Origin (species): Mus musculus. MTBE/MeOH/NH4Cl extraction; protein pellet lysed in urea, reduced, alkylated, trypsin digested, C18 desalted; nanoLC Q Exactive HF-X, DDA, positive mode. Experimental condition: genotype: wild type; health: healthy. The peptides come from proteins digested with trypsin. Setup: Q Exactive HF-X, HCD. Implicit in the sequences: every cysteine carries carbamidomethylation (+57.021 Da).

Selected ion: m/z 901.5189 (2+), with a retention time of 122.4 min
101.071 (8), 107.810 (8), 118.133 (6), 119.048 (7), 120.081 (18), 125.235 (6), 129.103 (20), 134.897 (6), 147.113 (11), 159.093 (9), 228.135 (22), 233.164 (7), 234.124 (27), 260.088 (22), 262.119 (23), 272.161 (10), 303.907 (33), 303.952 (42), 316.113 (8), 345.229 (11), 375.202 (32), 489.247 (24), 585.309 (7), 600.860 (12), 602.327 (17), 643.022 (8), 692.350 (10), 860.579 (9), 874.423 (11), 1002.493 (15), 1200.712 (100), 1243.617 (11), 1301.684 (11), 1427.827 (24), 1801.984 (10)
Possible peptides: {"NFINLPIYQQLLGLR": "fairly confident, 90%"}
Error: -1.0 ppm
Matched intensity: 54%
Bonds covered: 5 of 14
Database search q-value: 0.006
Source protein: Microtubule-actin cross-linking factor 1, isoforms 1/2/3/4 (Macf1, Q9QXZ0)
Precursor neutral mass: 1801.023 Da
Annotation: y10 (1200.712); b3 (375.202); a2 (234.124); y12 (1427.827); b4 (489.247); b2 (262.119); int(IN) (228.135); F immonium (120.081); b5 (602.327); y10^2+ (600.860); y3 (345.229); Q immonium (101.071); b5-17 (585.309)